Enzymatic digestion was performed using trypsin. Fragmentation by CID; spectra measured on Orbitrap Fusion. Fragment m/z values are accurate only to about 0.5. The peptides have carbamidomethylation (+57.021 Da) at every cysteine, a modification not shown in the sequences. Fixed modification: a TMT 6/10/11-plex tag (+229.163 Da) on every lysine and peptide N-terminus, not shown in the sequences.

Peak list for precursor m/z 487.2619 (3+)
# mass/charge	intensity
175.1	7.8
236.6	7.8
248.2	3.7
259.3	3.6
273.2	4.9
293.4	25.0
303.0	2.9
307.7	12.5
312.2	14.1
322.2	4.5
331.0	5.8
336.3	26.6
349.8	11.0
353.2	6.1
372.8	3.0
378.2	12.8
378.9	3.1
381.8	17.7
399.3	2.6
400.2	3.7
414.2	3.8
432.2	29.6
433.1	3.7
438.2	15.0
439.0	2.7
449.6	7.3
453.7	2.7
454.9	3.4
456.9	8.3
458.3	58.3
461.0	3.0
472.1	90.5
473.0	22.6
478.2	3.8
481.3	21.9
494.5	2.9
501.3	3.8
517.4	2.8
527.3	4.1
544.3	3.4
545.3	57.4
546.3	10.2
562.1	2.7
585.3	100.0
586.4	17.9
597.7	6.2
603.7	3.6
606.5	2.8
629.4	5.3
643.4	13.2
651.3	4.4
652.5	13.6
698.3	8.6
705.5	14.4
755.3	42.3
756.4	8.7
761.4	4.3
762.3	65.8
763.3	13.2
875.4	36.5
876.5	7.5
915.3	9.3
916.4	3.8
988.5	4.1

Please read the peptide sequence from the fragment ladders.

The precursor sits at m/z 487.2619 with charge 3+, so the neutral mass is 1458.764 Da.

Take water plus a proton (19.018) as the start and read the y series from the C-terminus:
y1 175.1: +156.1 = R
y2 312.2: +137.1 = H
y3 472.1: +159.9 = C(+57.02)
y4 585.3: +113.2 = L/I
y5 698.3: +113.0 = L/I
y6 755.3: +57.0 = G
y7 915.3: +160.0 = C(+57.02)
Interval from the last y ion to the full peptide (MH+): 544.5 = maybe E + W, after taking off the terminal +229.16; order not shown

Series: b; read from: N-terminus; start: a proton (1.007):
b2 432.2: +431.2 = maybe A + M, or D + S, or T + T, after taking off the terminal +229.16; order not shown
b3 545.3: +113.1 = L/I
b5 762.3: +217.0 = maybe C(+57.02) + G; order not shown
b6 875.4: +113.1 = L/I
b7 988.5: +113.1 = L/I
From the last b ion up to MH+ less water: 453.3 = a stretch that the mass alone does not identify

These singly charged ions give only part of the sequence: [431.2 Da]LCGLLCHR. L stands for leucine or isoleucine, which have the same mass.

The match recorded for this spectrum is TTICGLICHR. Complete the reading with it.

- [TMT6plex]-TT: calculated 431.258, observed 431.2
Total: 1458.764 Da calculated, 1458.764 Da from the precursor.

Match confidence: 99%
Peaks accounted for:
585.3 y4
472.1 y3
762.3 b5
458.3 y7++
545.3 b3
755.3 y6
875.4 b6
432.2 b2
473.0 y3 isotope
481.3 precursor-H2O+++
586.4 y4 isotope
381.8 b5++
438.2 b6++
312.2 y2
763.3 b5 isotope
643.4 b9++
378.2 y6++
349.8 y5++
546.3 b3 isotope
915.3 y7
756.4 y6 isotope
698.3 y5
175.1 y1
236.6 y3++
876.5 b6 isotope
988.5 b7
527.3 b3-H2O
916.4 y7 isotope
414.2 b2-H2O
433.1 b2 isotope
517.4 a3